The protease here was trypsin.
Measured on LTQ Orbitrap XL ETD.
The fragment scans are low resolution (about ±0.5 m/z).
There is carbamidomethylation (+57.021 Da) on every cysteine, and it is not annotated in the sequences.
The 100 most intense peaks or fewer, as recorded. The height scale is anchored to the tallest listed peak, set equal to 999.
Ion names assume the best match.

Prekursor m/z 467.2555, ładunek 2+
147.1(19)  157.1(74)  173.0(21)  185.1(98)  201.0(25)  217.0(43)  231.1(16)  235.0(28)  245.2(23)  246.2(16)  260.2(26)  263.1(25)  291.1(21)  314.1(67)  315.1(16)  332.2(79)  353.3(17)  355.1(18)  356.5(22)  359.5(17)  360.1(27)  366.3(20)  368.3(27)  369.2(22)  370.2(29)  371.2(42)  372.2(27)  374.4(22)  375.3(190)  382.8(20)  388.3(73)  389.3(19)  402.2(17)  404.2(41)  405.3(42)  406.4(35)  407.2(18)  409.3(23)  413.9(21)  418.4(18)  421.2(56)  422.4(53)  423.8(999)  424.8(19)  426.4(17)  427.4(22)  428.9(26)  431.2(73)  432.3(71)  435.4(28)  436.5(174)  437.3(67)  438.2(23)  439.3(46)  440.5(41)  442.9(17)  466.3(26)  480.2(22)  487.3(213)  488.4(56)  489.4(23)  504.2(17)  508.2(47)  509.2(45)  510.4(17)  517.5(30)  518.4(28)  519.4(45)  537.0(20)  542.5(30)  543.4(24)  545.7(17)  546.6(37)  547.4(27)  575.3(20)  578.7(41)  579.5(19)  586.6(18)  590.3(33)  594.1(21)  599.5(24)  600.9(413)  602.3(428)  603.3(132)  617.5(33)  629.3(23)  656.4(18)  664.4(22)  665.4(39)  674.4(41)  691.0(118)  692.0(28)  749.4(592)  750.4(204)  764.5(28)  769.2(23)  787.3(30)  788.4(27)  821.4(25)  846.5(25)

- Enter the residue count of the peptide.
  It contains 8 residues.

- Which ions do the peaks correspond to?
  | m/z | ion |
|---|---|
| 260.2 | y2 |
| 388.3 | y3 |
| 487.3 | y4 |
| 602.3 | y5 |
| 749.4 | y6 |
| 375.3 | y6^2+ |
| 846.5 | y7 |
| 423.8 | y7^2+ |
| 185.1 | b2 |
| 332.2 | b3 |
| 674.4 | b6 |
| 787.3 | b7 |
| 370.2 | y3-H2O |
| 371.2 | y3-NH3 |
| 314.1 | b3-H2O |
| 157.1 | a2 |
| 389.3 | y3 isotope |
| 488.4 | y4 isotope |
| 603.3 | y5 isotope |
| 750.4 | y6 isotope |

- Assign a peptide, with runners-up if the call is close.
  SPFDVQLK
Assignment confidence: high, 99%
Alternative assignments: none

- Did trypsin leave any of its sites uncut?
  No missed sites.

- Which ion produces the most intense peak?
  The identity of the m/z 423.8 peak is y7^2+: the last 7 residues (PFDVQLK), charge 2+.

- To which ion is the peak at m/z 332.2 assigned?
  Ion b3 is the peak at m/z 332.2: the first 3 residues (SPF), charge 1+.